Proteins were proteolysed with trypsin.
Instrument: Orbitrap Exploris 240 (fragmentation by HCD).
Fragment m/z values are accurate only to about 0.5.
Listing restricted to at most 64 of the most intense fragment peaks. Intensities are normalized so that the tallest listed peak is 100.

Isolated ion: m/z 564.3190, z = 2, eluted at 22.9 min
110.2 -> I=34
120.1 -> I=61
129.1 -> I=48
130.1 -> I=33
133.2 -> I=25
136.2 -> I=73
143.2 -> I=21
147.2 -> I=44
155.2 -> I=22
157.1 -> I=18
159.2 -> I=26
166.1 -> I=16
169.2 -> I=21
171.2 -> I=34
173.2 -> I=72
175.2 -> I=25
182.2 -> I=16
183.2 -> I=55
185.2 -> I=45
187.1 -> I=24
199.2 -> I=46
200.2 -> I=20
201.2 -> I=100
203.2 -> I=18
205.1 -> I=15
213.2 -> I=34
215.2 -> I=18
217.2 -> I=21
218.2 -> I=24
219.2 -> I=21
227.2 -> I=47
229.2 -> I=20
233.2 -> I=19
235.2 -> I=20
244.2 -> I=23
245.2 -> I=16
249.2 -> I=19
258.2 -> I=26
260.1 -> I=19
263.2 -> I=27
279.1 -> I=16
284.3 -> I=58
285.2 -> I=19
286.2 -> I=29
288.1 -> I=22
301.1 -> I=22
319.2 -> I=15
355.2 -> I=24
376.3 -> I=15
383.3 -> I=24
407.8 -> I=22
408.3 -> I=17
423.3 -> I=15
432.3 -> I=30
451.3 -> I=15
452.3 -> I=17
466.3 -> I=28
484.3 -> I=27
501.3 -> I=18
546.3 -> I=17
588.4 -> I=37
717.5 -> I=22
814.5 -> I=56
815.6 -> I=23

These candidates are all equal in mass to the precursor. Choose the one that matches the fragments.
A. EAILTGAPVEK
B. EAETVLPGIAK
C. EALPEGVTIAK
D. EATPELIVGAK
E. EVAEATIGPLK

C, sequence EALPEGVTIAK. In terms of matched b and y ions, the counts are 5 for A, 3 for B, 8 for C, 5 for D and 3 for E.

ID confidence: confident
Fragment ions: [(129.1, "y1-H2O"), (147.2, "y1"), (173.2, "a2"), (183.2, "b2-H2O"), (201.2, "b2"), (218.2, "y2"), (286.2, "a3"), (383.3, "a4"), (407.8, "y8^2+"), (432.3, "y4"), (588.4, "y6"), (717.5, "y7"), (814.5, "y8"), (815.6, "y8 isotope")]